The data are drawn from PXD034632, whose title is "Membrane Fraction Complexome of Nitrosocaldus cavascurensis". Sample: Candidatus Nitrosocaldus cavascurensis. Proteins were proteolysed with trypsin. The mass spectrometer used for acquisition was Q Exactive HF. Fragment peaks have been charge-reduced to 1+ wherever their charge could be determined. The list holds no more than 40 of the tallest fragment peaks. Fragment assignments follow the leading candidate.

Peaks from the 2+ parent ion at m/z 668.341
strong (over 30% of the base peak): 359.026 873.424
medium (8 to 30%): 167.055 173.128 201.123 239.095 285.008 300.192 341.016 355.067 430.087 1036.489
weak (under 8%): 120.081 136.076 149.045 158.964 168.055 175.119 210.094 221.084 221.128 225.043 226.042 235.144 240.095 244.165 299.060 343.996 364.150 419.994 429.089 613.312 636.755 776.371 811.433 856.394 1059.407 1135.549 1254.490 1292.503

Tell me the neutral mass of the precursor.
Result 1334.667 Da; calc: (m/z − 1.00728) × 2.

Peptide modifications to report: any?
No reportable modification.

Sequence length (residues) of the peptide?
Number of residues: 10.

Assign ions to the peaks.
y1+ +R 175.119
y4+ +FQY 613.312
y5+ +Y 776.371
y6+ +P 873.424
y7+ +Y 1036.489
y8+ +V 1135.549
b2+ +SL 201.123
b3+ +V 300.192
y6-NH3+ 856.394
a2+ 173.128
F immonium 120.081
Y immonium 136.076

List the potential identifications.
#1 SLVYPYFQYR [near certain]

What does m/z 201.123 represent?
m/z 201.123 is labelled b2+, which refers to the first 2 residues (SL), charge 1+.

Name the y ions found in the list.
y1, y4, y5, y6, y7 and y8.

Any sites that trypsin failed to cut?
None present.